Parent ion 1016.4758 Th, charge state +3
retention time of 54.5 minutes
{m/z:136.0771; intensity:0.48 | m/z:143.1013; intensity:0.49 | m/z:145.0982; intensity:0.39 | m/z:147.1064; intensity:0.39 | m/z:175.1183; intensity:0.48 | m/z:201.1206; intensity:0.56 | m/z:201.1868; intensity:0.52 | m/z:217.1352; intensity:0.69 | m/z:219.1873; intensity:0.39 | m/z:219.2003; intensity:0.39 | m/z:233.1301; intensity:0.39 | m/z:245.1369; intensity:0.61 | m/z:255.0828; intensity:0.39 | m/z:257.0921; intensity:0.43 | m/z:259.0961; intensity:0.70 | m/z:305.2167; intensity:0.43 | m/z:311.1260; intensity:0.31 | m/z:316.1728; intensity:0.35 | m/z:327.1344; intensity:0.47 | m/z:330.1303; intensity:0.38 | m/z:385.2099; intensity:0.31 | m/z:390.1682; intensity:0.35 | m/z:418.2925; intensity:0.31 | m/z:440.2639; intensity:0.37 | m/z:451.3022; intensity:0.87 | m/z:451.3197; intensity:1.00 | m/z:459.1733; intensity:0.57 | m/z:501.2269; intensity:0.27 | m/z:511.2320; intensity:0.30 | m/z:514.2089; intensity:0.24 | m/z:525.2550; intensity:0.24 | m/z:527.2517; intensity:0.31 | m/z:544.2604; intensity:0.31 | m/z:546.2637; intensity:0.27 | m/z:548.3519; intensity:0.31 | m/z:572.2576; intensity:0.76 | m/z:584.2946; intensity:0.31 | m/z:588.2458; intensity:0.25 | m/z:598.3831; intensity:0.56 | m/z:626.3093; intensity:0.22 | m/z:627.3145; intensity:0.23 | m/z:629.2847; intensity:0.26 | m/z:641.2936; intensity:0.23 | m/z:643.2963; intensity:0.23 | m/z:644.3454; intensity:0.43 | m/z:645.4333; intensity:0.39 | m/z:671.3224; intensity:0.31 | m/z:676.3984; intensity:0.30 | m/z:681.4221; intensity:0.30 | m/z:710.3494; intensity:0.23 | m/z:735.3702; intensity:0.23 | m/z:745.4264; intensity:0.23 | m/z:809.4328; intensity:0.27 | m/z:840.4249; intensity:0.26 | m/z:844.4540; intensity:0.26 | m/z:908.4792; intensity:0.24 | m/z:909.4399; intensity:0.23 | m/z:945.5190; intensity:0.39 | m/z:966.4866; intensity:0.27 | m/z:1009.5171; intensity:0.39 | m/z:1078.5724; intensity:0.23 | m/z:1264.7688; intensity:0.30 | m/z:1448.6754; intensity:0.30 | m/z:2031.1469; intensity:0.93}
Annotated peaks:
- Imm-Y, 136.0771
- b3, 330.1303
- y1, 451.3197
- b4, 459.1733
- a5, 544.2604
- b5, 572.2576
- y2, 598.3831
- b6, 671.3224
- y3-64, 681.4221
- y3, 745.4264
- y4, 908.4792
- y5, 1009.5171
Matches:
  DDVELVAVNDPFITTDYMTYM[Oxidation]FK[iTRAQ8plex] | strong, 90%
Calculated mass: 3046.4498 Da; Mass error: -14.5 ppm; Bonds covered: 9 of 22; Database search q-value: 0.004; Measured neutral mass: 3046.406 Da

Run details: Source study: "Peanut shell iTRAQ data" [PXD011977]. Taxon: Arachis hypogaea. Sample details: run type: fraction series; material: shell; extract: high-pH reversed-phase peptide fraction; itraq channels: mixed treatment conditions. Proteolytic enzyme: trypsin. Which instrument? TripleTOF 5600.